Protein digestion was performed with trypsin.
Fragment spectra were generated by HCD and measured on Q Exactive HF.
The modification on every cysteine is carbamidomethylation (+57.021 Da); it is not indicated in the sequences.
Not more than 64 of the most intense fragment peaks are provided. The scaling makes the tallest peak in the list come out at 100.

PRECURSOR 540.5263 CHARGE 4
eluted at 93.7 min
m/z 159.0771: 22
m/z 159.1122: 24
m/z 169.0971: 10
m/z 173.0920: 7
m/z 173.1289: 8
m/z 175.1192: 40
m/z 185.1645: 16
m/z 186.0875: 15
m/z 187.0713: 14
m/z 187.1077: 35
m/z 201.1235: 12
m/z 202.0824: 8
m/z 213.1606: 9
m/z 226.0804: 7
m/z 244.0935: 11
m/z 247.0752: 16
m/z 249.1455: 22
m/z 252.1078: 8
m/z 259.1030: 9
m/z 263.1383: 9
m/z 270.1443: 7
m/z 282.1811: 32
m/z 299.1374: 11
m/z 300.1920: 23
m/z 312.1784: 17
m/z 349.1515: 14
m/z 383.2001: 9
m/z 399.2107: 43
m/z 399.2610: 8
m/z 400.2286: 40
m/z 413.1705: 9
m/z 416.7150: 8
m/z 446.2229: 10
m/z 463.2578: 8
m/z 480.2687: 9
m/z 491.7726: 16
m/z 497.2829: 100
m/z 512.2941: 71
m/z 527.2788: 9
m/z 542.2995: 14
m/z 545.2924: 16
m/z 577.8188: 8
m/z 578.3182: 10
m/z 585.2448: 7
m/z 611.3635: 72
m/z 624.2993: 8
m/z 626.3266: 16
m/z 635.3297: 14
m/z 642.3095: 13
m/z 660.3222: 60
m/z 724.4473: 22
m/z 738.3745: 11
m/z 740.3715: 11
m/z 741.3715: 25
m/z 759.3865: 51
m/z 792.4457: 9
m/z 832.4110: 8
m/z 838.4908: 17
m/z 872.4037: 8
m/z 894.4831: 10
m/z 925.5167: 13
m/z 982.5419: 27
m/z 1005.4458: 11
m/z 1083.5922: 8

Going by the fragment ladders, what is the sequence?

Precursor m/z 540.5263, charge 4+, neutral mass 2158.076 Da.

With water plus a proton (19.018) as the starting point, the y ladder from the C-terminus reads:
y1 175.1192: +156.1014 = R
y2 312.1784: +137.0592 = H
y3 399.2107: +87.0323 = S
y4 512.2941: +113.0834 = L/I
y5 611.3635: +99.0694 = V
y6 724.4473: +113.0838 = L/I
y7 838.4908: +114.0435 = N
y8 925.5167: +87.0259 = S
y9 982.5419: +57.0252 = G
y10 1083.5922: +101.0503 = T
Step from the last y ion to MH+: 1075.49 = an unresolved gap

b-ion ladder, read starting at the N-terminus, from a single proton (1.007):
b 446.2229: +445.2156 = an unresolved gap
b 545.2924: +99.0695 = V
b 660.3222: +115.0298 = D
b 759.3865: +99.0643 = V
b 1005.4458: +246.0593 = a gap (could be D + M, in either order)

The complement of y 1083.5922 lies 71.05 from b 1005.4458: A

From these steps alone: <445.2156>VDV<246.0593>ATGSNLVLSHR. Any L could be I.

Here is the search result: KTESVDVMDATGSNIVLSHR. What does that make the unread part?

KTES accounts for the 445.2156 gap (calc. 445.217).
MD accounts for the 246.0593 gap (calc. 246.067).
The whole peptide comes to 2158.069 Da, against 2158.076 measured.

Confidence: 99%
Assigned peaks:
TG internal: 159.0771
SV-28 internal: 159.1122
SV-18 internal: 169.0971
AT internal: 173.0920
LS-28 internal: 173.1289
y(1): 175.1192
IV-28 internal: 185.1645
DA internal: 187.0713
SV internal: 187.1077
LS internal: 201.1235
SN internal: 202.0824
IV internal: 213.1606
MD internal: 247.0752
GSN internal: 259.1030
VLS-18 internal: 282.1811
VLS internal: 300.1920
y(2): 312.1784
y(3): 399.2107
b(4): 446.2229
y(9)^2: 491.7726
y(4): 512.2941
b(5)-18: 527.2788
y(10)^2: 542.2995
b(5): 545.2924
y(11)^2: 577.8188
y(11)^2 M+1: 578.3182
y(5): 611.3635
y(12)-18^2: 626.3266
y(12)^2: 635.3297
b(6)-18: 642.3095
b(6): 660.3222
y(6): 724.4473
b(7)-18: 741.3715
b(7): 759.3865
y(7): 838.4908
y(8): 925.5167
y(9): 982.5419
b(9): 1005.4458
y(10): 1083.5922